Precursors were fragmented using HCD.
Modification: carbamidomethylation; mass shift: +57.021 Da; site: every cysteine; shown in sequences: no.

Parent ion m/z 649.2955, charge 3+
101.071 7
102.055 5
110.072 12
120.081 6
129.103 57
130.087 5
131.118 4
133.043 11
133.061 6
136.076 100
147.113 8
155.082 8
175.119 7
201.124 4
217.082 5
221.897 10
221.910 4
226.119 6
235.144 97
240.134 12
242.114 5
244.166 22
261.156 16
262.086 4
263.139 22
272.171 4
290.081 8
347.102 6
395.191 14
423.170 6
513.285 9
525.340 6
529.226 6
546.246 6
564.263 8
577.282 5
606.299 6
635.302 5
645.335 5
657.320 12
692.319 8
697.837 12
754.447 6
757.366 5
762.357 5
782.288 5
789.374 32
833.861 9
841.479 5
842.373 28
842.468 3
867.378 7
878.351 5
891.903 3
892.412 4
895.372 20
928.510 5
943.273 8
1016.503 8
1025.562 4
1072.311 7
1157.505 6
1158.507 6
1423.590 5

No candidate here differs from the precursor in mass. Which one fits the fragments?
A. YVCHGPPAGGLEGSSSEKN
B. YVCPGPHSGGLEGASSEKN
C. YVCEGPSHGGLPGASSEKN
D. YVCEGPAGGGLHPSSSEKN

Choose C, YVCEGPSHGGLPGASSEKN. Matched b and y ions by option: 8 for A, 10 for B, 16 for C and 9 for D.

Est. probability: 0.99
Peaks accounted for:
| m/z | ion |
|---|---|
| 133.061 | y1 |
| 261.156 | y2 |
| 564.263 | y5 |
| 635.302 | y6 |
| 692.319 | y7 |
| 789.374 | y8 |
| 395.191 | y8(2+) |
| 1016.503 | y11 |
| 577.282 | y12(2+) |
| 697.837 | y15(2+) |
| 762.357 | y16(2+) |
| 842.373 | y17(2+) |
| 891.903 | y18(2+) |
| 263.139 | b2 |
| 423.170 | b3 |
| 1157.505 | b11 |
| 546.246 | y5-H2O |
| 833.861 | y17-NH3(2+) |
| 235.144 | a2 |
| 155.082 | int(GP) |
| 217.082 | int(SE) |
| 226.119 | int(PGA) |
| 242.114 | int(GPS) |
| 262.086 | int(CE-CO) |
| 290.081 | int(CE) |
| 347.102 | int(CEG) |
| 529.226 | int(PGASSE) |
| 102.055 | imm E |
| 110.072 | imm H |
| 133.043 | imm C(cam) |
| 136.076 | imm Y |
| 892.412 | y18(2+) 13C |
| 1158.507 | b11 13C |